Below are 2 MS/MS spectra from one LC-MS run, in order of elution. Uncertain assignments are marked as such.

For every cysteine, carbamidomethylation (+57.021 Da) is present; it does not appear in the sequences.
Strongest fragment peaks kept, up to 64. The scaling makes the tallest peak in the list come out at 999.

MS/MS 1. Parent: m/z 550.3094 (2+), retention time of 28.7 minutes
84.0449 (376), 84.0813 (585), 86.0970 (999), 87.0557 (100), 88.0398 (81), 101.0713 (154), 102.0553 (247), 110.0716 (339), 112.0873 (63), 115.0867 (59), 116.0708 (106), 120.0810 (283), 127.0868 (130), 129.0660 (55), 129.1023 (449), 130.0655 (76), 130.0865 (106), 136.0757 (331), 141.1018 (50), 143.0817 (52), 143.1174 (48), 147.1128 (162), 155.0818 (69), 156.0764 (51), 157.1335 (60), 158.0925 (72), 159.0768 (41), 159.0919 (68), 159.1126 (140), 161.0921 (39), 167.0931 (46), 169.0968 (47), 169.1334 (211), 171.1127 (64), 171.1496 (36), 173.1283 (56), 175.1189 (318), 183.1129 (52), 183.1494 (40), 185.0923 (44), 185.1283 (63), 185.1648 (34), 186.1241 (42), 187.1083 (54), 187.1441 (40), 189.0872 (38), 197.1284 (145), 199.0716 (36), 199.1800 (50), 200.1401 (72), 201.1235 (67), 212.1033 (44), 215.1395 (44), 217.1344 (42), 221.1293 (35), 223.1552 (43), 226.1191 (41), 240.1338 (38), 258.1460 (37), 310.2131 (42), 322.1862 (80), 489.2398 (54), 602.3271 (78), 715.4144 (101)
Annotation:
175.1189 → y1
489.2398 → y5
602.3271 → y6
715.4144 → y7
189.0872 → b2
158.0925 → y1-NH3
161.0921 → a2
258.1460 → a3
310.2131 → internal-PVL
86.0970 → imm L/I
88.0398 → imm D
112.0873 → imm R-NH3
Peptide call: STPVLLAAGDR (prob. 60%); another sequence or form (prob. 40%)
Observed mass: 1098.604 Da

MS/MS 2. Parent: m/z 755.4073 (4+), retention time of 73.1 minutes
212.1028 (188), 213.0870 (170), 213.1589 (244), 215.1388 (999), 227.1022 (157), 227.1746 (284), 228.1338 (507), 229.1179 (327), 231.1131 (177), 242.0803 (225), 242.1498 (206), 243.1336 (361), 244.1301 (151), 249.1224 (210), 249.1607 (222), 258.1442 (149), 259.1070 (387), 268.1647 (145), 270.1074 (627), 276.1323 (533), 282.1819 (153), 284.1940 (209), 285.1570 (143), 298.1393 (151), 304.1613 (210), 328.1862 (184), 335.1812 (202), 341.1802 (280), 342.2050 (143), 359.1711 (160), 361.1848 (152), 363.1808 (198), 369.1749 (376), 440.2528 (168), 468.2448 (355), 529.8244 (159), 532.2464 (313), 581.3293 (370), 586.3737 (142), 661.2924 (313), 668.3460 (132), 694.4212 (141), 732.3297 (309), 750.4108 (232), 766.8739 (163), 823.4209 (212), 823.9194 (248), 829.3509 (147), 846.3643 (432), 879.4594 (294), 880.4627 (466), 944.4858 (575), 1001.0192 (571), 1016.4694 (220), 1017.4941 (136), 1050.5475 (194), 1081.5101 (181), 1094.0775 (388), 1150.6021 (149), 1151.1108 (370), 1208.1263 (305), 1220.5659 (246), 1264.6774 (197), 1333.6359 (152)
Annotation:
304.1613 → y2
361.1848 → y3
750.4108 → y6
879.4594 → y7
1081.5101 → y9
766.8739 → y13^2
823.4209 → y14^2
944.4858 → y16^2
1001.0192 → y17^2
1050.5475 → y18^2
1094.0775 → y19^2
1150.6021 → y20^2
1208.1263 → y21^2
1264.6774 → y22^2
276.1323 → b2
532.2464 → y9-H2O^2
259.1070 → b2-NH3
359.1711 → b3-H2O
823.9194 → y14^2 M+1
880.4627 → y7 M+1
1151.1108 → y20^2 M+1
Peptide call: FQTLIDLSVIEILSRHASDELYLGER at M+1 (prob. 90%); FQTLIDLSVIEILSRHASDEIYLGER at M+1 (prob. 10%)
I/L variants: identical fragment masses.
Calculated mass: 3016.5870 Da | Matched intensity: 37% | Bonds covered: 15 of 25 | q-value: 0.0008 | Observed mass: 3017.600 Da (M+1 peak) | Stretches of unproven order: F1-Q2, T3-L4, E11-I12, S14-A17, S18-D19, L21-L23, E25-R26

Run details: Proteolysis: trypsin. Precursor fragmentation: HCD.